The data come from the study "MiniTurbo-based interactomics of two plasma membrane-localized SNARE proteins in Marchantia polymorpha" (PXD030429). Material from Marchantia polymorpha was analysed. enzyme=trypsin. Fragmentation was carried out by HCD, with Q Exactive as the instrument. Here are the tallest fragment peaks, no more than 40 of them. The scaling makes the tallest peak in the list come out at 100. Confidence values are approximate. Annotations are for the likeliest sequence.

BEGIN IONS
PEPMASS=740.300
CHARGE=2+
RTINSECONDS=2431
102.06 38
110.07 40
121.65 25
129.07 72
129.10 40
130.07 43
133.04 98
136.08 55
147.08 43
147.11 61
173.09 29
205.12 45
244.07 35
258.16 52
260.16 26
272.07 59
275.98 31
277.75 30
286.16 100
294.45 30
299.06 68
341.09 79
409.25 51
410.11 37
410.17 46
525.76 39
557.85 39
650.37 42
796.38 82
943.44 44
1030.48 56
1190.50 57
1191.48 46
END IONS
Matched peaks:
147.11 y1
409.25 y3
796.38 y7
943.44 y8
1030.48 y9
1190.50 y10
129.10 y1-H2O
272.07 b2-H2O
102.06 a1
133.04 imm. C(cam)
136.08 imm. Y
Peptide: EC[Carbamidomethyl]C[Carbamidomethyl]SFSNGEYVK
P(correct): 0.99
PTMs: carbamidomethylation on C2 and carbamidomethylation on C3
Monoisotopic mass: 1478.5806 Da
Source protein: Uncharacterized protein (AXG93_4225s1010, A0A176WRP2)